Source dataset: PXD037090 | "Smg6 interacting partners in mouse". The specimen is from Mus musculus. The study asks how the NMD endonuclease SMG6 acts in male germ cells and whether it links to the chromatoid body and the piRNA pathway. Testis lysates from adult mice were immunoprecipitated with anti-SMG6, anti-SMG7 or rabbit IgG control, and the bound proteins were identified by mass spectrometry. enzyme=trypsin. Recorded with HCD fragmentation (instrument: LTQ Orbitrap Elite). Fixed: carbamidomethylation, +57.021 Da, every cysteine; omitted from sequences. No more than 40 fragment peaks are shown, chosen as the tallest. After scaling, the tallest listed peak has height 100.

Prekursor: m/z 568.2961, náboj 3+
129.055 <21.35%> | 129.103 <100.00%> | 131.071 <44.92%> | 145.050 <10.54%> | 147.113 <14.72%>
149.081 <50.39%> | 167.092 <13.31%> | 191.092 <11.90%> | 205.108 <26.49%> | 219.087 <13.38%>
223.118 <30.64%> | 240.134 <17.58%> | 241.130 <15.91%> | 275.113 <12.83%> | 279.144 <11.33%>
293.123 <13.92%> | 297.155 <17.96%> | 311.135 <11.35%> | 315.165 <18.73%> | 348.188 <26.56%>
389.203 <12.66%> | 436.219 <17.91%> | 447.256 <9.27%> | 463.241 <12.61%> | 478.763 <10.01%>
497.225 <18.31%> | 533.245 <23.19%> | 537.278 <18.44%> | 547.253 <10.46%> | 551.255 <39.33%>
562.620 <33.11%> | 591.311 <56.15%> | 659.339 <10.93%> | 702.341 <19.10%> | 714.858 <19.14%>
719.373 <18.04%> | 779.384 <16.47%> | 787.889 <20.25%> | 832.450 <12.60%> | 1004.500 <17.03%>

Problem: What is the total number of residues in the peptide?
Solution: 17 residues in total.

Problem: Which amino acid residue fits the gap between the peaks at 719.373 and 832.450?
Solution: The step is 113.077; leucine or isoleucine (L/I) has residue mass 113.084 and matches it.

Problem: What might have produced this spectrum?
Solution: KEQANKGDLQGSVGGSK
Certainty: 99%

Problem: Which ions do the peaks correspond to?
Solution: 129.10 = y1-H2O | 147.11 = y1 | 240.13 = b2-H2O | 348.19 = y4 | 436.22 = b8(2+) | 447.26 = y5 | 562.62 = parent-NH3(3+) | 591.31 = y7 | 659.34 = y14(2+) | 702.34 = y8-NH3 | 714.86 = y15-NH3(2+) | 719.37 = y8 | 779.38 = y16-NH3(2+) | 787.89 = y16(2+) | 832.45 = y9 | 1004.50 = y11

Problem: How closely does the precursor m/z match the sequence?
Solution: Referenced to the computed m/z of 568.2955, the error is +1.1 ppm.